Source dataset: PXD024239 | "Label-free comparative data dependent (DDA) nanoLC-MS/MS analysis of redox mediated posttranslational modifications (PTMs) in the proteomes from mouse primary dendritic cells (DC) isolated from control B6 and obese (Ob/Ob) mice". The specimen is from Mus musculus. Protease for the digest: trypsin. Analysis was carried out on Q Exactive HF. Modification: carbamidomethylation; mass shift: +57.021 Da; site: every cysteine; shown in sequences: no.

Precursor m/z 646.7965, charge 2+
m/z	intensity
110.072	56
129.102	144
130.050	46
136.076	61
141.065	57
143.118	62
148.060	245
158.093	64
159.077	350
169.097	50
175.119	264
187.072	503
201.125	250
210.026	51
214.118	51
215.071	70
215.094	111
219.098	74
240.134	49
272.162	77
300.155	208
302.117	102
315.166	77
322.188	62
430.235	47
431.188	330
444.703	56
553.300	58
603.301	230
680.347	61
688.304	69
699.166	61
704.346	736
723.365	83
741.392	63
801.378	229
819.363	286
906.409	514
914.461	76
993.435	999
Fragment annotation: 175.12 y1 +R, 322.19 y2 +F, 603.30 y5 +SGH, 704.35 y6 +T, 906.41 y8 +SD, 993.44 y9 +S, 187.07 b2 +DA, 300.16 b3 +L, 158.09 y1-NH3, 444.70 y8-H2O++, 159.08 a2, 272.16 a3, 201.13 internal LS, 110.07 immonium H
Interpretation: DALSSDTSGHFR
Reliability: 99%
Chemical formula: C53H81N17O21 | Calculated mass: 1291.5793 Da | Explained intensity: 63% | Backbone bonds with an ion: 7 of 11 | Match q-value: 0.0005 | Observed mass: 1291.578 Da